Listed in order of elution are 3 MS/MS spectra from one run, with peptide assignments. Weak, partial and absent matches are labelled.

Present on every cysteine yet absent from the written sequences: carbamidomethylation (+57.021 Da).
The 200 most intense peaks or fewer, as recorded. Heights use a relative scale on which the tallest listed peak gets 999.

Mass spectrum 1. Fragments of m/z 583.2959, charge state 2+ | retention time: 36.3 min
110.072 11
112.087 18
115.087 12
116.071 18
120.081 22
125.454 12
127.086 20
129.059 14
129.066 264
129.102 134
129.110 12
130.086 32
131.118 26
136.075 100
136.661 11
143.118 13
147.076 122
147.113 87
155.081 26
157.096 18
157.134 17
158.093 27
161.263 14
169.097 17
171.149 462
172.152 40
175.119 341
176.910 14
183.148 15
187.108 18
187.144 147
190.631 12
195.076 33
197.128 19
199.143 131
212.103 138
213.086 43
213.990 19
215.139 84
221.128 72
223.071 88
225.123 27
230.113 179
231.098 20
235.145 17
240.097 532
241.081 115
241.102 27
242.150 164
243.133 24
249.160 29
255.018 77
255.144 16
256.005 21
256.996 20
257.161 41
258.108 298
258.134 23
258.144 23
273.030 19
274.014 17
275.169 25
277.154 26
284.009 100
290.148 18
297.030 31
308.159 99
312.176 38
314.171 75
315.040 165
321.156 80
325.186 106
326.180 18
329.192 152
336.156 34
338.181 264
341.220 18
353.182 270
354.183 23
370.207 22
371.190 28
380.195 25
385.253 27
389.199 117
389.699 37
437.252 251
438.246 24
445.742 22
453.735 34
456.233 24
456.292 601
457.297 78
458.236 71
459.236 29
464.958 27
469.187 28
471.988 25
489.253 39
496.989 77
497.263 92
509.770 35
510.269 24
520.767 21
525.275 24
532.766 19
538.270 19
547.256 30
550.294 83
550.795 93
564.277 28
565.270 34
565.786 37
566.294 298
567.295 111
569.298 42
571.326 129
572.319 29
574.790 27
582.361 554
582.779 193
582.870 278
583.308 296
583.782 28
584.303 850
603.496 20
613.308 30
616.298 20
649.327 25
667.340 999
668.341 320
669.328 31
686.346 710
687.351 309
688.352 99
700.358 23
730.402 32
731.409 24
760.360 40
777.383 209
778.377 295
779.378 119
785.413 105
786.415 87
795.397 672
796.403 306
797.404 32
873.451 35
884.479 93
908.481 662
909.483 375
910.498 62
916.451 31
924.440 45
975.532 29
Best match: Q[Deamidated]QLQTEVYR - more likely than not; else QQ[Deamidated]LQTEVYR - less likely
Observed mass: 1164.577 Da
Fragment ions (best match): 175.119: y(1) +R, 338.181: y(2) +Y, 437.252: y(3) +V, 566.294: y(4) +E, 667.340: y(5) +T, 795.397: y(6) +Q, 908.481: y(7) +L, 258.108: b(2) +Q[Deamidated]Q, 371.190: b(3) +L, 158.093: y(1)-NH3, 321.156: y(2)-NH3, 649.327: y(5)-H2O, 777.383: y(6)-H2O, 778.377: y(6)-NH3, 389.199: y(6)-H2O^2, 445.742: y(7)-H2O^2, 509.770: y(8)-H2O^2, 240.097: b(2)-H2O, 241.081: b(2)-NH3, 353.182: b(3)-H2O, 230.113: a(2), 213.086: internal-TE-H2O, 231.098: internal-TE, 242.150: internal-QL, 370.207: internal-QLQ, 112.087: R-NH3 immonium, 136.075: Y immonium, 241.102: b(2)-H2O+i, 354.183: b(3)-H2O+i, 389.699: y(6)-H2O^2+i, 510.269: y(8)-H2O^2+i, 567.295: y(4)+i, 668.341: y(5)+i, 779.378: y(6)-NH3+i, 796.403: y(6)+i, 797.404: y(6)+2i, 909.483: y(7)+i

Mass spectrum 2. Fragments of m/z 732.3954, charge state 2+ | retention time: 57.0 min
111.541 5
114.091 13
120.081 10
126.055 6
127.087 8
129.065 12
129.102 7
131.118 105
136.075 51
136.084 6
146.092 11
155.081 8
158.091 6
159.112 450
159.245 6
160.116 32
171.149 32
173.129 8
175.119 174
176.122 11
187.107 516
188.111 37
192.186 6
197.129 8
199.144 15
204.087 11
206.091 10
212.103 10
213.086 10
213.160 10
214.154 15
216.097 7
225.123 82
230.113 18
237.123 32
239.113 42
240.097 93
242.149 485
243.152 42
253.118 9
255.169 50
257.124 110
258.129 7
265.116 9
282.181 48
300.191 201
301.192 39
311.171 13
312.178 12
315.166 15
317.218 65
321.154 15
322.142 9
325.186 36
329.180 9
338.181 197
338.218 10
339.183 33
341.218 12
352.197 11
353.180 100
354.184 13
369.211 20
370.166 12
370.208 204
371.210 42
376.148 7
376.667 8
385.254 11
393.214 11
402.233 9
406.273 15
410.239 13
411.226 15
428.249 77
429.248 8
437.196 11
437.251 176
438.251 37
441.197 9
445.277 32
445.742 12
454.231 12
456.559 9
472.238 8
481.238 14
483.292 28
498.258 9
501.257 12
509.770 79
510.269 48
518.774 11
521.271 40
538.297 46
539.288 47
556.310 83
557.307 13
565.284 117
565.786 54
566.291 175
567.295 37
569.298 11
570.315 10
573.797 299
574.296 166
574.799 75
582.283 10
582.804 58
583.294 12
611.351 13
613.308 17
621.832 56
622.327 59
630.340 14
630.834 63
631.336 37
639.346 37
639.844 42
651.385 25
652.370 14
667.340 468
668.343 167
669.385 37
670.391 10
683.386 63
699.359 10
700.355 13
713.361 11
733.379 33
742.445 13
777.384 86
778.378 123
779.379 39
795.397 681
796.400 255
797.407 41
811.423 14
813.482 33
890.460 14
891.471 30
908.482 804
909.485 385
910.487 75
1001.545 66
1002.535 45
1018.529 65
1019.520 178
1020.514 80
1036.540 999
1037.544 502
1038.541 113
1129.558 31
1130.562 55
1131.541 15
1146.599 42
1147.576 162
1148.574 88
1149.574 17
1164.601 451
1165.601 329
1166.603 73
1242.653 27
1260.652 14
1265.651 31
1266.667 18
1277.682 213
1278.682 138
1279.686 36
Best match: SVLQQLQTEVYR - almost certain
Mods: none
Observed mass: 1462.776 Da
Fragment ions: 175.119: y(1) +R, 338.181: y(2) +Y, 437.251: y(3) +V, 566.291: y(4) +E, 667.340: y(5) +T, 795.397: y(6) +Q, 908.482: y(7) +L, 1036.540: y(8) +Q, 518.774: y(8)^2, 1164.601: y(9) +Q, 582.804: y(9)^2, 1277.682: y(10) +L, 639.346: y(10)^2, 187.107: b(2) +SV, 300.191: b(3) +L, 428.249: b(4) +Q, 556.310: b(5) +Q, 158.091: y(1)-NH3, 321.154: y(2)-NH3, 777.384: y(6)-H2O, 778.378: y(6)-NH3, 445.742: y(7)-H2O^2, 1018.529: y(8)-H2O, 1019.520: y(8)-NH3, 509.770: y(8)-H2O^2, 1147.576: y(9)-NH3, 573.797: y(9)-H2O^2, 1260.652: y(10)-NH3, 630.340: y(10)-H2O^2, 630.834: y(10)-NH3^2, 282.181: b(3)-H2O, 410.239: b(4)-H2O, 411.226: b(4)-NH3, 538.297: b(5)-H2O, 651.385: b(6)-H2O, 652.370: b(6)-NH3, 159.112: a(2), 212.103: internal-QT-H2O, 213.160: internal-VL, 214.154: internal-LQ-CO, 230.113: internal-QT, 242.149: internal-LQ, 257.124: internal-QQ, 341.218: internal-VLQ, 370.208: internal-LQQ, 472.238: internal-LQTE, 483.292: internal-LQQL, 136.075: Y immonium, 160.116: a(2)+i, 176.122: y(1)+i, 188.111: b(2)+i, 243.152: internal-LQ+i, 258.129: internal-QQ+i, 301.192: b(3)+i, 339.183: y(2)+i, 371.210: internal-LQQ+i, 429.248: b(4)+i, 438.251: y(3)+i, 510.269: y(8)-H2O^2+i, 567.295: y(4)+i, 574.296: y(9)-H2O^2+i, 574.799: y(9)-H2O^2+2i, 631.336: y(10)-NH3^2+i, 639.844: y(10)^2+i, 668.343: y(5)+i, 779.379: y(6)-NH3+i, 796.400: y(6)+i, 797.407: y(6)+2i, 909.485: y(7)+i, 910.487: y(7)+2i, 1020.514: y(8)-NH3+i, 1037.544: y(8)+i, 1038.541: y(8)+2i, 1148.574: y(9)-NH3+i, 1149.574: y(9)-NH3+2i, 1165.601: y(9)+i, 1166.603: y(9)+2i, 1278.682: y(10)+i, 1279.686: y(10)+2i

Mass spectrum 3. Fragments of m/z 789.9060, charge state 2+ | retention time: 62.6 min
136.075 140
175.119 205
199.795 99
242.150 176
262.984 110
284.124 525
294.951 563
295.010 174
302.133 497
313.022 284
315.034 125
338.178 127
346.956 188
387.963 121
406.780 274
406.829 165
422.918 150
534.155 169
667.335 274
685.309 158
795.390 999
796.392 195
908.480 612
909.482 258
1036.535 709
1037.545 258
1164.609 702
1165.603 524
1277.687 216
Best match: DSVLQQLQTEVYR - almost certain
Mods: none
Observed mass: 1577.797 Da
Fragment ions: 175.119: y(1) +R, 338.178: y(2) +Y, 667.335: y(5) +TEV, 795.390: y(6) +Q, 908.480: y(7) +L, 1036.535: y(8) +Q, 1164.609: y(9) +Q, 1277.687: y(10) +L, 302.133: b(3) +DSV, 284.124: b(3)-H2O, 242.150: internal-LQ, 136.075: Y immonium, 796.392: y(6)+i, 909.482: y(7)+i, 1037.545: y(8)+i, 1165.603: y(9)+i

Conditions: The sample was obtained from Homo sapiens. Fragmentation was carried out by HCD.